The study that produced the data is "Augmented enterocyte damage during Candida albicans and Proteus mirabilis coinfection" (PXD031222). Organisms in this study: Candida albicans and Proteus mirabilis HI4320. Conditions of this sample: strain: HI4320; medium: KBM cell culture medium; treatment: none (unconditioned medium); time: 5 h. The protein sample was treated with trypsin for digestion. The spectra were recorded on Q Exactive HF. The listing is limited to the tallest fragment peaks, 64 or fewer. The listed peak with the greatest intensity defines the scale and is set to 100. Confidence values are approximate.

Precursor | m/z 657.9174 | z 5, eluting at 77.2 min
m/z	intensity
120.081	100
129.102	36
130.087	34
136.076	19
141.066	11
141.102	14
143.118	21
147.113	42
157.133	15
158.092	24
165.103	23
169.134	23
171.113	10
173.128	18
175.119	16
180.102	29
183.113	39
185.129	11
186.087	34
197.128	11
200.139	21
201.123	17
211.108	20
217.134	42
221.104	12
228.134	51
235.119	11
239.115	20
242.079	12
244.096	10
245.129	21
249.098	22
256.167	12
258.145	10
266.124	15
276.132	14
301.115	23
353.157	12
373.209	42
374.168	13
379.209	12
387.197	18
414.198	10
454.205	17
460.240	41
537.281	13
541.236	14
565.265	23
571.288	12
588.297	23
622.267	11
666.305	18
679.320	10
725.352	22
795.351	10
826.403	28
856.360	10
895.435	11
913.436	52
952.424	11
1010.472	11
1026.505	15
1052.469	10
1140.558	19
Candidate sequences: {"INADLQHPFEPTHENMASLNLSTHQSPEK": "highly likely"}
Modifications: none | Theoretical neutral mass: 3284.5520 Da | Matched intensity: 66% | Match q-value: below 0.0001 | Residues the ladder does not order: I1-N2, A3-D4, L5-L19, N20-L21, P27-E28
Peaks accounted for:
120.081	100	F immonium
129.102	36	y1-H2O
130.087	34	y1-NH3
136.076	19	none
141.066	11	none
141.102	14	none
143.118	21	none
147.113	42	y1
157.133	15	none
158.092	24	int(NA-CO)
165.103	23	none
169.134	23	none
171.113	10	none
173.128	18	int(SL-CO)
175.119	16	none
180.102	29	none
183.113	39	int(SL-H2O)
185.129	11	none
186.087	34	int(NA)
197.128	11	none
200.139	21	a2
201.123	17	int(SL)
211.108	20	b2-NH3
217.134	42	int(PF-CO)
221.104	12	int(TH-H2O)
228.134	51	b2
235.119	11	int(HP)
239.115	20	int(TH)
242.079	12	none
244.096	10	none
245.129	21	int(PF)
249.098	22	none
256.167	12	none
258.145	10	y2-H2O
266.124	15	int(QH)
276.132	14	none
301.115	23	int(NAD)
353.157	12	int(HQS)
373.209	42	y3
374.168	13	int(PFE)
379.209	12	int(LQH)
387.197	18	none
414.198	10	b4
454.205	17	int(STHQ)
460.240	41	y4
537.281	13	none
541.236	14	none
565.265	23	none
571.288	12	none
588.297	23	y5
622.267	11	none
666.305	18	none
679.320	10	none
725.352	22	y6
795.351	10	none
826.403	28	y7
856.360	10	none
895.435	11	y8-H2O
913.436	52	y8
952.424	11	none
1010.472	11	none
1026.505	15	none
1052.469	10	none
1140.558	19	y10